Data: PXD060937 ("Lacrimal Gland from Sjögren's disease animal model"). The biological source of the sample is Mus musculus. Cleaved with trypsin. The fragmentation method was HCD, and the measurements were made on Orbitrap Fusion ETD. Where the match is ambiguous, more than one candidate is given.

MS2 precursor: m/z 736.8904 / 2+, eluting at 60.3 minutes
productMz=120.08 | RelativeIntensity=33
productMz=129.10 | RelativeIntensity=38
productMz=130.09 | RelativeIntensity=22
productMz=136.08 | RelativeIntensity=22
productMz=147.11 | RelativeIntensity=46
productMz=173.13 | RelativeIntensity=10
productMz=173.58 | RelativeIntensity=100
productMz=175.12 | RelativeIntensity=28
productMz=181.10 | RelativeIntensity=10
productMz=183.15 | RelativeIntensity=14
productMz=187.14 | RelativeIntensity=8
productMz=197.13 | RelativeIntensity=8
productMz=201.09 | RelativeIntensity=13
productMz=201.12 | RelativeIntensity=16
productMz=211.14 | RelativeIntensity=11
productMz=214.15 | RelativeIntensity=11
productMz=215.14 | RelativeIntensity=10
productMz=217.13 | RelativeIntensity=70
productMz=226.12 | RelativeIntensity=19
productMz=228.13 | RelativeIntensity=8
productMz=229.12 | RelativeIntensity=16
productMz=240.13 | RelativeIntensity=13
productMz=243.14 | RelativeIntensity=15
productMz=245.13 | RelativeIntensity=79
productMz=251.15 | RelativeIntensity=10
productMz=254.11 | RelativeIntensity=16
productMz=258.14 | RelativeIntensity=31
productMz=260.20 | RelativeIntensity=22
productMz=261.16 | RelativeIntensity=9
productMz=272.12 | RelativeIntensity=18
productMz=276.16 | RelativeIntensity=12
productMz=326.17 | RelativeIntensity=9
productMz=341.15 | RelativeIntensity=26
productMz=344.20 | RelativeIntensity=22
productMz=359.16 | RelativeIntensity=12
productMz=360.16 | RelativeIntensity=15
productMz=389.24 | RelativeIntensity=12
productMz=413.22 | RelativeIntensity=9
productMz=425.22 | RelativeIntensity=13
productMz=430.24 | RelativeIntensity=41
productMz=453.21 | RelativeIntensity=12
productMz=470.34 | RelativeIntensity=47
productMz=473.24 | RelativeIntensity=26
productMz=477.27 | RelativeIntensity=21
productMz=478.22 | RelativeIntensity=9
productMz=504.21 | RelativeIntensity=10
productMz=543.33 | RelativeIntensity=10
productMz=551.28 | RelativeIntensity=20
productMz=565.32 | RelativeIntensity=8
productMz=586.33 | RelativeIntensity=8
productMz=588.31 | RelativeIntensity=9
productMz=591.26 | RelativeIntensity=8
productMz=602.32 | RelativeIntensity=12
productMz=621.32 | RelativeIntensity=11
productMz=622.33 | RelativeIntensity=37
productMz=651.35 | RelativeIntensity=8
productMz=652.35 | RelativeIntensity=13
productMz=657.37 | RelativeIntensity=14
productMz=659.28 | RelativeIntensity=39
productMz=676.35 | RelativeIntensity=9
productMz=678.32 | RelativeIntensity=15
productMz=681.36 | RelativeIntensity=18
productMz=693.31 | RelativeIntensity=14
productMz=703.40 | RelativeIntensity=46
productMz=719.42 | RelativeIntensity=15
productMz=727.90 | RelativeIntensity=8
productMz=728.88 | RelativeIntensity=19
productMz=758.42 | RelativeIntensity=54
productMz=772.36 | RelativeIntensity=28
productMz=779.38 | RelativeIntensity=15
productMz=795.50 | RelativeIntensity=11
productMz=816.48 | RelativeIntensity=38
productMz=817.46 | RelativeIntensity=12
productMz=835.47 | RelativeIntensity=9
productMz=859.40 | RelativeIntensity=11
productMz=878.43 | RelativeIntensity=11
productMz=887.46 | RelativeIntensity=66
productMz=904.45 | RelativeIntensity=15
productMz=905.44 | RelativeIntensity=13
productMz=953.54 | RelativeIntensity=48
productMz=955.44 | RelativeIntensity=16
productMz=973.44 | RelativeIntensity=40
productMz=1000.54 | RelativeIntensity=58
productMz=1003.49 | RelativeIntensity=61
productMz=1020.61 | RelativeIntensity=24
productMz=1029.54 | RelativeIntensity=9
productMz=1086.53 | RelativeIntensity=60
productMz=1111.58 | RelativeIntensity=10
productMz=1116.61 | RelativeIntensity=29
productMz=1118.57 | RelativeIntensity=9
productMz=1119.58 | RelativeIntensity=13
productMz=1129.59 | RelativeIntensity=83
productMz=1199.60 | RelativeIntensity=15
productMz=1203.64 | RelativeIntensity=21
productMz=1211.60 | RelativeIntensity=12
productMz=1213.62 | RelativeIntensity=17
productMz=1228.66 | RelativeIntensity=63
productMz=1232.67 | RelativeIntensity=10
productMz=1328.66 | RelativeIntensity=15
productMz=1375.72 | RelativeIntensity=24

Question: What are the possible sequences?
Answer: PFVELETNLPASR (confident, 99%)

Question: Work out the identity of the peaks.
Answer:
- imm. F, 120.08
- y1+, 175.12
- a2+, 217.13
- b2+, 245.13
- b3+, 344.20
- y4-NH3+, 413.22
- y4+, 430.24
- b4+, 473.24
- y5+, 543.33
- b5+, 586.33
- y6+, 657.37
- y7+, 758.42
- y8+, 887.46
- y9+, 1000.54
- y10-H2O+, 1111.58
- y10+, 1129.59
- y11+, 1228.66
- y12+, 1375.72

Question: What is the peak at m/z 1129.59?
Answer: It is y10+ at m/z 1129.59: the last 10 residues (ELETNLPASR), charge 1+.